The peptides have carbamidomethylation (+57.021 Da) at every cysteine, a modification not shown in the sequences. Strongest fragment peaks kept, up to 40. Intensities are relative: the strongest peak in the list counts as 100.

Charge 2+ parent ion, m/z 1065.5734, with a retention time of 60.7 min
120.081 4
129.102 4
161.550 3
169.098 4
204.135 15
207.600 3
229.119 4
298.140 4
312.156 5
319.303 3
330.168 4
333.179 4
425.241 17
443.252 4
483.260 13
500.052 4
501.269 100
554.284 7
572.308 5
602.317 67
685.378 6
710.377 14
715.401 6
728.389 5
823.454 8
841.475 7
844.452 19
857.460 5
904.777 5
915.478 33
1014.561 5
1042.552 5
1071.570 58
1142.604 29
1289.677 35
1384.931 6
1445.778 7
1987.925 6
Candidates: {"LN[Deamidated]LTLEGVFAGVAEITPAEGK": 0.90, "LN[Deamidated]TLLEGVFAGVAEITPAEGK": 0.05}
Two adjacent residues could be the other way round.
PTMs: deamidation on N2 | Theoretical neutral mass: 2129.1256 Da | Matched intensity: 88% | Cleavages seen: 14 of 20 | Organism: Homo sapiens
Fragment assignments under the best match:
mz,ion
120.081,Imm-F
129.102,y1-H2O
169.098,internal PA
204.135,y2
229.119,b2
298.140,internal PAE
312.156,internal N[Deamidated]LT-H2O
330.168,internal N[Deamidated]LT
333.179,y3
425.241,b4-H2O
443.252,b4
483.260,y5-H2O
501.269,y5
602.317,y6
685.378,b6
715.401,y7
823.454,b8-H2O
841.475,b8
844.452,y8
915.478,y9
1014.561,y10
1042.552,b10-NH3
1071.570,y11
1142.604,y12
1289.677,y13
1445.778,y15

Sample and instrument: The analysed material came from Homo sapiens. Protein digestion was performed with trypsin. Fragmentation = HCD.